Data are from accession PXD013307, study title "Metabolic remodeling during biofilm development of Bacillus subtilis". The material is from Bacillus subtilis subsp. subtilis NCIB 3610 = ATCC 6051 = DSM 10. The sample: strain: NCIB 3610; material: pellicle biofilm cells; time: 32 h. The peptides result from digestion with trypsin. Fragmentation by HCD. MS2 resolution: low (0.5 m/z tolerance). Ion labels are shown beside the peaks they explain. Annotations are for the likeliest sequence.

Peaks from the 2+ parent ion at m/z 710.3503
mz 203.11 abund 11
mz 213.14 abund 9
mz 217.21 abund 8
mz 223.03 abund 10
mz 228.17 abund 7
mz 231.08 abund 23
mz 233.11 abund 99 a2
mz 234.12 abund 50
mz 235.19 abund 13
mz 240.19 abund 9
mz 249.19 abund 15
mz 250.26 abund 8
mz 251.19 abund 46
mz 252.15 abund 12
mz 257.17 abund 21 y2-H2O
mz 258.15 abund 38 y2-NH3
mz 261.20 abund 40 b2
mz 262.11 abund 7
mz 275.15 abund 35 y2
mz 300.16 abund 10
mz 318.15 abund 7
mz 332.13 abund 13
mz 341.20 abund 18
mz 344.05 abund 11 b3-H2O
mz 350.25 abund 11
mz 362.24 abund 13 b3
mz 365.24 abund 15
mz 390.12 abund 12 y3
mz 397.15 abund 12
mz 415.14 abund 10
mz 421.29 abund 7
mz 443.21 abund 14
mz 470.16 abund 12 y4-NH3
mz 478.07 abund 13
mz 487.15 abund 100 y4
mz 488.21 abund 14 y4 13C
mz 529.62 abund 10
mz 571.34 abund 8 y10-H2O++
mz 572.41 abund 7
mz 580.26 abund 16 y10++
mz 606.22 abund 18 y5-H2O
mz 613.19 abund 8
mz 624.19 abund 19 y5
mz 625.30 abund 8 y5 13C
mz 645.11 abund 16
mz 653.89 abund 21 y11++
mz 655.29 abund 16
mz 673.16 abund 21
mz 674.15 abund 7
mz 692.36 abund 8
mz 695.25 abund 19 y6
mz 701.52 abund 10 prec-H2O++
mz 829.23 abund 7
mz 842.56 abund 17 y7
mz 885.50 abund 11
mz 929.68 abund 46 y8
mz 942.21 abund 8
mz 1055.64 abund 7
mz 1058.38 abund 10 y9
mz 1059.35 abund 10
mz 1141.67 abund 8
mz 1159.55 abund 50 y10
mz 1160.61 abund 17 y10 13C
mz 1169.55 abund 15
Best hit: LFTESFAHPDQK, probability 0.99
Mods: none
Chemical formula: C65H94N16O20
Calculated mass: 1418.6830 Da
Error: +2.1 ppm
Explained intensity: 56%
Cleavages seen: 10 of 11
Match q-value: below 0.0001
Taxon: Bacillus subtilis
Measured neutral mass: 1418.686 Da
Order taken from the database: Q11-K12